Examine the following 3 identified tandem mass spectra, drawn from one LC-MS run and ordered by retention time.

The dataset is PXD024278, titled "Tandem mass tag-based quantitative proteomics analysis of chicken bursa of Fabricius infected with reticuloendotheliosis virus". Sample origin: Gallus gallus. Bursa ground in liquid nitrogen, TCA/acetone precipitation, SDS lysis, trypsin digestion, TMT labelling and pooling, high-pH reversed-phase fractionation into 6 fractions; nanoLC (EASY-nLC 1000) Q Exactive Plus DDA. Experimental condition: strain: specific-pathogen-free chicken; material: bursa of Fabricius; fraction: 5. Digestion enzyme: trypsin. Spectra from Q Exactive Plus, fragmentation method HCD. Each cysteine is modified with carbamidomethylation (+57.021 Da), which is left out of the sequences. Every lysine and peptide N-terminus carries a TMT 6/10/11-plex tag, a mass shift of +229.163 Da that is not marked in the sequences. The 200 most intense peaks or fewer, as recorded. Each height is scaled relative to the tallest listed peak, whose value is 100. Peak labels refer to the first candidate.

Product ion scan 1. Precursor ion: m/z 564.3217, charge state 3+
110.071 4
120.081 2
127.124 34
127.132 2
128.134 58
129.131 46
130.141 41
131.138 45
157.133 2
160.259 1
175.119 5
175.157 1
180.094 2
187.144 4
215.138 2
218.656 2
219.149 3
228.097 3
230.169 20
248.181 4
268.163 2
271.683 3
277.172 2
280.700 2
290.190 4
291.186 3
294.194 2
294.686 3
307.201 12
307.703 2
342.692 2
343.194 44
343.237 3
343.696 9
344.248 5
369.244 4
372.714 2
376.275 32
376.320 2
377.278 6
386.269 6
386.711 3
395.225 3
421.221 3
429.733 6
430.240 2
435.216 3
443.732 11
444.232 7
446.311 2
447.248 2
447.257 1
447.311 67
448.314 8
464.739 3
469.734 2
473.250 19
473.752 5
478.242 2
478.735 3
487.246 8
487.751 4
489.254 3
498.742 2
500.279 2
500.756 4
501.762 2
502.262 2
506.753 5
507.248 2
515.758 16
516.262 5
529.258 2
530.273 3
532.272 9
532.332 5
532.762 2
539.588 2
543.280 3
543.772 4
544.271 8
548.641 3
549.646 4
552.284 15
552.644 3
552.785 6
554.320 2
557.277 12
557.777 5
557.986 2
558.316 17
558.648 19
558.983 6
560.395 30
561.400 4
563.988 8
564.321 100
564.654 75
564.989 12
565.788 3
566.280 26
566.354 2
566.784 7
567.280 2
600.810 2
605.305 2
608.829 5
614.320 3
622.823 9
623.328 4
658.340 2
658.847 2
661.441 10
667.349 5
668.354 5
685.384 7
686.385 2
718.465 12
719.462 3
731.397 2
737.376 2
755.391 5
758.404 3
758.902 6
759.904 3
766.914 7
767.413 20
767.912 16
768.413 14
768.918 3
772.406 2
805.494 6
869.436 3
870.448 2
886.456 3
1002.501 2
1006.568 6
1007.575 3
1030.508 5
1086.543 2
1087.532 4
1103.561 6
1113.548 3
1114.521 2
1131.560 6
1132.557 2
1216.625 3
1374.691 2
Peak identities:
376.275  y1 +K
447.311  y2 +A
560.395  y3 +L
280.700  y3^2
661.441  y4 +T
718.465  y5 +G
805.494  y6 +S
1006.568  y8 +SN
386.269  b1 +R
685.384  b4 +PSD
343.194  b4^2
772.406  b5 +S
386.711  b5^2
886.456  b6 +N
443.732  b6^2
487.246  b7^2 +S
1030.508  b8 +G
515.758  b8^2
1131.560  b9 +T
566.280  b9^2
622.823  b10^2 +L
658.340  b11^2 +A
277.172  b3-17^2
668.354  b4-17
755.391  b5-17
869.436  b6-17
435.216  b6-17^2
478.242  b7-18^2
478.735  b7-17^2
506.753  b8-18^2
507.248  b8-17^2
1113.548  b9-18
1114.521  b9-17
557.277  b9-18^2
1103.561  a9
558.316  precursor-18^3
564.321  precursor^3
187.144  internal-TL-28
215.138  internal-TL
230.169  cleaved tag
127.124  tag reporter
127.132  tag reporter
128.134  tag reporter
129.131  tag reporter
130.141  tag reporter
131.138  tag reporter
343.696  b4^2 M+1
377.278  y1 M+1
444.232  b6^2 M+1
448.314  y2 M+1
487.751  b7^2 M+1
516.262  b8^2 M+1
557.777  b9-18^2 M+1
558.648  precursor-18^3 M+1
558.983  precursor-18^3 M+2
561.400  y3 M+1
564.654  precursor^3 M+1
564.989  precursor^3 M+2
566.784  b9^2 M+1
623.328  b10^2 M+1
658.847  b11^2 M+1
686.385  b4 M+1
719.462  y5 M+1
1007.575  y8 M+1
1132.557  b9 M+1
Call: RPSDSNSGTLAK (confidence 99%)
Share of listed intensity explained: 73%
Source protein: AT-rich interactive domain-containing protein 4A (ARID4A, A0A8V0Z0L9)
Measured neutral mass: 1689.943 Da

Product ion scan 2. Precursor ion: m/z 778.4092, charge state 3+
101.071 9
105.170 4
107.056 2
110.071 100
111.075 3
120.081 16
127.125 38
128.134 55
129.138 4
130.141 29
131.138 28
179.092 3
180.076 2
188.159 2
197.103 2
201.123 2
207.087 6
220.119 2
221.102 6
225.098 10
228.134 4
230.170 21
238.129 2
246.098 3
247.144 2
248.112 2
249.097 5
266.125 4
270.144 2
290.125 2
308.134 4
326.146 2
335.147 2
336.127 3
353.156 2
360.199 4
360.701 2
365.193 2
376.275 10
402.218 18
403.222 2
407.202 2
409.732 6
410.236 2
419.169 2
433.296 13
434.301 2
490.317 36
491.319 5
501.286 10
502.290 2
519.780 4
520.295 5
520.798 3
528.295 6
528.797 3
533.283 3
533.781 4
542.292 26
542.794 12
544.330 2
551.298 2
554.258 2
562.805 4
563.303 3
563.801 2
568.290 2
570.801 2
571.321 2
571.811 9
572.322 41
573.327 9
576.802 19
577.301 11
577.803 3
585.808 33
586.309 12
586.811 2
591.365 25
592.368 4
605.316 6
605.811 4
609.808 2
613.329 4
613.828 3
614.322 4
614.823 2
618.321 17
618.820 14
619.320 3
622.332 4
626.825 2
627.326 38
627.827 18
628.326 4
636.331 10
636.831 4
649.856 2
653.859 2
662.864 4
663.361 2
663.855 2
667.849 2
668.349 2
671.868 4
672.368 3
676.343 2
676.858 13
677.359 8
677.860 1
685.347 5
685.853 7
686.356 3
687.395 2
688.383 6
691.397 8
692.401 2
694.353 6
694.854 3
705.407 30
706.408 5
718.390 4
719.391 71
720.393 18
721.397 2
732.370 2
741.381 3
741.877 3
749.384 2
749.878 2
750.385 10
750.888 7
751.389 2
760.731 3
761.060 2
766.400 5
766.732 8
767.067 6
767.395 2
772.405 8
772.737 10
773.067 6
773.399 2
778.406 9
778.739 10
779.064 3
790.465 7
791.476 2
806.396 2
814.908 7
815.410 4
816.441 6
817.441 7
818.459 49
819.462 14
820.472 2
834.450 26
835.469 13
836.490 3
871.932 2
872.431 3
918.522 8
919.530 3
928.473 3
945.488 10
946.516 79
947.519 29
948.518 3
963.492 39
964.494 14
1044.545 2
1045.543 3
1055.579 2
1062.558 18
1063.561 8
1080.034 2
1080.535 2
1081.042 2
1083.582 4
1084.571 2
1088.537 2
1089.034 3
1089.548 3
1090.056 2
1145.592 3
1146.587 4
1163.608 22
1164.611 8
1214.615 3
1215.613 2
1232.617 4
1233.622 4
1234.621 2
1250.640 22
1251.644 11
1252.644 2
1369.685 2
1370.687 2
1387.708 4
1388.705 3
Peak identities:
376.275  y1 +K
433.296  y2 +G
490.317  y3 +G
591.365  y4 +T
705.407  y5 +N
834.450  y6 +E
963.492  y7 +E
1062.558  y8 +V
1163.608  y9 +T
1250.640  y10 +S
1387.708  y11 +H
694.353  y11^2
402.218  b2 +GD
501.286  b3 +V
572.322  b4 +A
719.391  b5 +F
818.459  b6 +V
946.516  b7 +Q
1083.582  b8 +H
542.292  b8^2
585.808  b9^2 +S
636.331  b10^2 +T
750.385  b12^2 +VE
814.908  b13^2 +E
871.932  b14^2 +N
687.395  y5-18
688.383  y5-17
816.441  y6-18
945.488  y7-18
1044.545  y8-18
1045.543  y8-17
1145.592  y9-18
1146.587  y9-17
1233.622  y10-17
1369.685  y11-18
685.347  y11-18^2
749.384  y12-18^2
533.283  b8-18^2
533.781  b8-17^2
576.802  b9-18^2
627.326  b10-18^2
676.858  b11-18^2
741.381  b12-18^2
806.396  b13-17^2
544.330  a4
691.397  a5
790.465  a6
918.522  a7
1055.579  a8
772.405  precursor-18^3
778.406  precursor^3
197.103  internal-HS-28
201.123  internal-TV
207.087  internal-HS-18
225.098  internal-HS
228.134  internal-VQ
238.129  internal-QH-28
247.144  internal-FV
266.125  internal-QH
308.134  internal-HST-18
326.146  internal-HST
335.147  internal-QHS-18
353.156  internal-QHS
365.193  internal-VQH
101.071  Imm-Q
110.071  Imm-H
120.081  Imm-F
230.170  cleaved tag
127.125  tag reporter
128.134  tag reporter
129.138  tag reporter
130.141  tag reporter
131.138  tag reporter
111.075  Imm-H M+1
403.222  b2 M+1
434.301  y2 M+1
491.319  y3 M+1
502.290  b3 M+1
542.794  b8^2 M+1
573.327  b4 M+1
577.301  b9-18^2 M+1
577.803  b9-18^2 M+2
586.309  b9^2 M+1
586.811  b9^2 M+2
592.368  y4 M+1
627.827  b10-18^2 M+1
628.326  b10-18^2 M+2
636.831  b10^2 M+1
677.359  b11-18^2 M+1
677.860  b11-18^2 M+2
685.853  y11-18^2 M+1
686.356  y11-18^2 M+2
692.401  a5 M+1
694.854  y11^2 M+1
706.408  y5 M+1
720.393  b5 M+1
721.397  b5 M+2
741.877  b12-18^2 M+1
750.888  b12^2 M+1
751.389  b12^2 M+2
772.737  precursor-18^3 M+1
773.067  precursor-18^3 M+2
773.399  precursor-18^3 M+3
778.739  precursor^3 M+1
815.410  b13^2 M+1
819.462  b6 M+1
820.472  b6 M+2
872.431  b14^2 M+1
919.530  a7 M+1
947.519  b7 M+1
948.518  b7 M+2
964.494  y7 M+1
1063.561  y8 M+1
1164.611  y9 M+1
1234.621  y10-17 M+1
1251.644  y10 M+1
1252.644  y10 M+2
1370.687  y11-18 M+1
1388.705  y11 M+1
Call: GDVAFVQHSTVEENTGGK (confidence 99%)
Share of listed intensity explained: 84%
Source protein: Ovotransferrin (TF, A0A8V0ZZF1)
Measured neutral mass: 2332.206 Da

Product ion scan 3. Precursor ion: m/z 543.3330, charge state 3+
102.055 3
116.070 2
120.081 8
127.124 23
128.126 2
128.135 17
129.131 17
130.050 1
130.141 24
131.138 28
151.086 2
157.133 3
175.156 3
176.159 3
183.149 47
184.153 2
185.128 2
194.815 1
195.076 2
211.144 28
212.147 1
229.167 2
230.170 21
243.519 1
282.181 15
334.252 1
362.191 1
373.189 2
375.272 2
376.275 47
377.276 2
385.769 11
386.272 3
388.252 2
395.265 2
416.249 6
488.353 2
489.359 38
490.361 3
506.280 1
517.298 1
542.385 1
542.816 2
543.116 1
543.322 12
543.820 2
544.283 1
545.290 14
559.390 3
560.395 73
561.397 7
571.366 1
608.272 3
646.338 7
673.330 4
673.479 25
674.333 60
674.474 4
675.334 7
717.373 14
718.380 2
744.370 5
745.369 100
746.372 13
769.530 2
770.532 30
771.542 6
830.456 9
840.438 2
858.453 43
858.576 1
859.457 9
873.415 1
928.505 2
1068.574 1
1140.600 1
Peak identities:
376.275  y1 +K
489.359  y2 +L
560.395  y3 +A
673.479  y4 +L
770.532  y5 +P
385.769  y5^2
416.249  b1 +W
545.290  b2 +E
674.333  b3 +E
745.369  b4 +A
858.453  b5 +I
542.385  y3-18
840.438  b5-18
388.252  a1
517.298  a2
646.338  a3
717.373  a4
830.456  a5
157.133  internal-AI-28
183.149  internal-IP-28
185.128  internal-AI
211.144  internal-IP
282.181  internal-AIP
395.265  internal-AIPL
102.055  Imm-E
230.170  cleaved tag
127.124  tag reporter
128.126  tag reporter
128.135  tag reporter
129.131  tag reporter
130.141  tag reporter
131.138  tag reporter
184.153  internal-IP-28 M+1
212.147  internal-IP M+1
377.276  y1 M+1
386.272  y5^2 M+1
490.361  y2 M+1
561.397  y3 M+1
675.334  b3 M+1
718.380  a4 M+1
746.372  b4 M+1
771.542  y5 M+1
859.457  b5 M+1
Call: WEEAIPLALK (confidence 99%)
Share of listed intensity explained: 91%
Measured neutral mass: 1626.977 Da